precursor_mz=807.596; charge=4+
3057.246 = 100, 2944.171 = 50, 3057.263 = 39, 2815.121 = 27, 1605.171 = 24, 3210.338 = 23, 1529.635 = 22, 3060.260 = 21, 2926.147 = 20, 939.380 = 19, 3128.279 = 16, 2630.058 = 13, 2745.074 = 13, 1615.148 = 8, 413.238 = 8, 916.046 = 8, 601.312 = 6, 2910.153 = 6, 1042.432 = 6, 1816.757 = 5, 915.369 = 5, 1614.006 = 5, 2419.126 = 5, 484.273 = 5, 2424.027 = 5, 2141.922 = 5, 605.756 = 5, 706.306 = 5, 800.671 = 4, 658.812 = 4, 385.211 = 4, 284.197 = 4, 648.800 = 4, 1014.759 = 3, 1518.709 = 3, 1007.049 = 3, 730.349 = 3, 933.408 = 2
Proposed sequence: VALEANSTEDEHDC(triox)FSDDTHHTLFFNGK (weak, 40%); something else (weak, 60%)
Precursor neutral mass: 3226.355 Da
Matched peaks: 284.197 b3, 385.211 internal ALEA, 413.238 b4, 484.273 b5, 601.312 y10++, 648.800 b12++, 658.812 y11++, 706.306 b13++, 915.369 y23+++, 1518.709 y13, 1816.757 y15, 2630.058 y22, 2745.074 b24-H2O, 2815.121 y24, 2910.153 b25, 2926.147 y25-H2O, 2944.171 y25, 3057.246 y26, 3128.279 y27

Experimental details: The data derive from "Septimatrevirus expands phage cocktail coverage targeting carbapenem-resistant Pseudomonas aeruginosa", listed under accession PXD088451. The proteins underwent trypsin digestion. Measured on timsTOF HT.